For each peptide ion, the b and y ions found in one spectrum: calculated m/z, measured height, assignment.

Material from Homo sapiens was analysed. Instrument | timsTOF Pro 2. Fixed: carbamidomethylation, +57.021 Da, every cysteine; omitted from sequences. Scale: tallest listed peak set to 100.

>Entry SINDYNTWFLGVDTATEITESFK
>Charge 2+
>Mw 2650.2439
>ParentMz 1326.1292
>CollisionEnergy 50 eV
#1 381.21 = 95 y3
#2 430.19 = 91 b4
#3 611.30 = 72 y5
#4 724.39 = 51 y6
#5 853.43 = 63 y7
#6 954.48 = 65 y8
#7 994.43 = 23 b8
#8 1025.52 = 26 y9
#9 1141.49 = 23 b9
#10 1241.59 = 67 y11
#11 1340.66 = 26 y12
#12 1397.68 = 100 y13
#13 1525.70 = 49 b13
#14 1657.83 = 28 y15

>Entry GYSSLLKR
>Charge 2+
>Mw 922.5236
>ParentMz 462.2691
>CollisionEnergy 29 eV
#1 221.09 = 6 b2
#2 303.21 = 7 y2
#3 308.12 = 11 b3
#4 416.30 = 12 y3
#5 529.38 = 23 y4
#6 616.41 = 49 y5
#7 703.45 = 100 y6
#8 866.51 = 10 y7

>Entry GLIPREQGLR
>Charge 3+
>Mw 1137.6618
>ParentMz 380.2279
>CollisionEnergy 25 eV
#1 345.22 = 100 y3
#2 428.24 = 56 y7++
#3 473.28 = 67 y4
#4 484.79 = 69 y8++
#5 602.33 = 84 y5
#6 794.45 = 38 b7